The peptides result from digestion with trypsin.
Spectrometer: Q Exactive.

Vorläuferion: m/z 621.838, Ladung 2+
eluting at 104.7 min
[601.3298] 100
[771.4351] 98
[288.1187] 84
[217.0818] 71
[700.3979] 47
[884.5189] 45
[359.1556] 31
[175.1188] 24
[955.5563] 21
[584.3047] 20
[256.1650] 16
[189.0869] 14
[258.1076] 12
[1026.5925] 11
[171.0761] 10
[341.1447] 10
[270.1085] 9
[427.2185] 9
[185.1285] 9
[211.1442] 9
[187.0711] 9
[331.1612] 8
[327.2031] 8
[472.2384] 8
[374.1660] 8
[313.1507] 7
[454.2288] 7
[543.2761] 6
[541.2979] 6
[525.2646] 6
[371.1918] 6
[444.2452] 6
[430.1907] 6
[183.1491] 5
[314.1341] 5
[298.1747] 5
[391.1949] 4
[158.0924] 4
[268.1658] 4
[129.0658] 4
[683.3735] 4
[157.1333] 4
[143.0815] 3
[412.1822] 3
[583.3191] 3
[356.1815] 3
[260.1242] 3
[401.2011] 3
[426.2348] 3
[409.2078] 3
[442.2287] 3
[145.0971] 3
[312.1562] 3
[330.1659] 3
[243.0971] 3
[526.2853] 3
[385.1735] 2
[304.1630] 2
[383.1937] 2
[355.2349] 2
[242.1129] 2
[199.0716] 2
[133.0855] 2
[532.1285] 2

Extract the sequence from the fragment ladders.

Converting the precursor at m/z 621.838 (2+) to neutral mass gives 1241.661 Da.

y ladder, read from the C-terminal end, beginning with water plus a proton (19.018):
y1 175.1188: +156.1010 = R
y2 304.1630: +129.0442 = E
y3 391.1949: +87.0319 = S
y5 601.3298: +210.1349 = a gap, perhaps L/I + P
y6 700.3979: +99.0681 = V
y7 771.4351: +71.0372 = A
y8 884.5189: +113.0838 = L/I
y9 955.5563: +71.0374 = A
y10 1026.5925: +71.0362 = A
MH+ minus the last y ion: 216.08 = a gap, perhaps C + L/I, or D + T, or E + S

b-ion ladder, read starting at the N-terminus, from a single proton (1.007):
b2 217.0818: +216.0745 = a gap, perhaps C + L/I, or D + T, or E + S
b3 288.1187: +71.0369 = A
b4 359.1556: +71.0369 = A
b5 472.2384: +113.0828 = L/I
b6 543.2761: +71.0377 = A

These steps get as far as [216.0745 Da]AALAV[210.1349 Da]SER, leaving the gaps open. I and L are not distinguished.

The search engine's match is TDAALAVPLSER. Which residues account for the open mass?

- TD: calculated 216.075, observed 216.0745
- PL: calculated 210.137, observed 210.1349
Total: 1241.662 Da calculated, 1241.661 Da from the precursor.

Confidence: near certain
Ion assignments: internal-AA at 143.0815; internal-AL-CO at 157.1333; y1-NH3 at 158.0924; y1 at 175.1188; internal-PL-CO at 183.1491; internal-AL at 185.1285; internal-DA at 187.0711; a2 at 189.0869; b2-H2O at 199.0716; internal-PL at 211.1442; b2 at 217.0818; internal-AAL at 256.1650; internal-DAA at 258.1076; a3 at 260.1242; internal-AVP at 268.1658; b3-H2O at 270.1085; b3 at 288.1187; internal-PLS at 298.1747; y2 at 304.1630; internal-LSE-H2O at 312.1562; internal-AALA at 327.2031; internal-LSE at 330.1659; a4 at 331.1612; b4-H2O at 341.1447; internal-ALAV at 355.2349; b4 at 359.1556; internal-DAAL at 371.1918; y3-NH3 at 374.1660; y3 at 391.1949; internal-PLSE at 427.2185; a5 at 444.2452; b5-H2O at 454.2288; b5 at 472.2384; b6-H2O at 525.2646; b6 at 543.2761; y5-H2O at 583.3191; y5-NH3 at 584.3047; y5 at 601.3298; y6-NH3 at 683.3735; y6 at 700.3979; y7 at 771.4351; y8 at 884.5189; y9 at 955.5563; y10 at 1026.5925